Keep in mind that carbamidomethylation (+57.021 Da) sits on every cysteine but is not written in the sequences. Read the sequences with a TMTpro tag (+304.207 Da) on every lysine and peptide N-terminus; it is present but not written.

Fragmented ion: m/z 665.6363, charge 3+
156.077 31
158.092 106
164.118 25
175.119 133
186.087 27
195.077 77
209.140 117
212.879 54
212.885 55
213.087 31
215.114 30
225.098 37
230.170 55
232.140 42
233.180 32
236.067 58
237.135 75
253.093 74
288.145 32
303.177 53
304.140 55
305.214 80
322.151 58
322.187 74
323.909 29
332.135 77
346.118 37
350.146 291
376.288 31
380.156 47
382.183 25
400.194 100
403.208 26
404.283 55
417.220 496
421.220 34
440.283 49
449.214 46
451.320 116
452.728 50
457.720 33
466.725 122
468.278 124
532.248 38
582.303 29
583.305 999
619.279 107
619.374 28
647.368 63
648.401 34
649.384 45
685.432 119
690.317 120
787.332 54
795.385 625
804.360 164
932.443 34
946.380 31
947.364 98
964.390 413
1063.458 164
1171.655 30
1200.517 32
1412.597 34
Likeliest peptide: YDPDHVCNASDNAGR (very strong, 99%)
Modifications: only the fixed ones; Calculated mass: 1993.8873 Da; Matched intensity: 78%
Fragment matches:
158.09: y1-NH3
175.12: y1
186.09: int(NA)
209.14: int(HV-CO)
213.09: int(DP)
215.11: y2-NH3
225.10: int(DH-CO)
232.14: y2
237.14: int(HV)
253.09: int(DH)
303.18: y3
305.21: intact tag
346.12: int(CNA)
350.15: int(PDH)
400.19: y4-NH3
417.22: y4
440.28: a1
449.21: int(PDHV)
457.72: b5-H2O^2
466.73: b5^2
468.28: b1
532.25: y5
583.31: b2
619.28: y6
690.32: y7
787.33: y8-NH3
795.39: b4
804.36: y8
932.44: b5
946.38: y9-H2O
947.36: y9-NH3
964.39: y9
1063.46: y10
1200.52: y11
1412.60: y13

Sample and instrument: Biological source: Rattus norvegicus. Experimental condition: material: whole brain. Digest: trypsin. Recorded with HCD fragmentation (instrument: Orbitrap Fusion).